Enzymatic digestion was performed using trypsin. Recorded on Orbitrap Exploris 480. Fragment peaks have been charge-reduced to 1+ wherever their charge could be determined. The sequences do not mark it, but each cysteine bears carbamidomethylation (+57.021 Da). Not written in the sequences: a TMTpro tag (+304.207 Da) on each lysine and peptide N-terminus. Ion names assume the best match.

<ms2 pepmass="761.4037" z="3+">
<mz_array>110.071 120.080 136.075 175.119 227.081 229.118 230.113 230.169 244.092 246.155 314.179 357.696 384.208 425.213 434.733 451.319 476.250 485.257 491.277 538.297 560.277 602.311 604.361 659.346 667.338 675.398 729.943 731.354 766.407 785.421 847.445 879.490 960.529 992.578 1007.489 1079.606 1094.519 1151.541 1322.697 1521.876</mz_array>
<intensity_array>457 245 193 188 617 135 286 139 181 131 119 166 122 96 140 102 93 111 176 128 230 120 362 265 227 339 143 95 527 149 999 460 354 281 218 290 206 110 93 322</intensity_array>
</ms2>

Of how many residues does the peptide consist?
18 residues in total.

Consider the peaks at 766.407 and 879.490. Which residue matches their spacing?
Here the gap is 113.083, a match for leucine or isoleucine (L/I) with its residue mass of 113.084.

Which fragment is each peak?
y1 = 175.119, y3 = 425.213, y4 = 538.297, y5 = 667.338, y6 = 766.407, y7 = 879.490, y8 = 992.578, y9 = 1079.606, y11 = 1322.697, b2 = 491.277, b3 = 604.361, b4 = 675.398, b6 = 847.445, b7 = 960.529, internal-DI = 229.118, internal-NE = 244.092, imm(Y) = 136.075

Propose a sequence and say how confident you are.
ADIAGDINESLIVELYSR
ID confidence: highly likely, 90%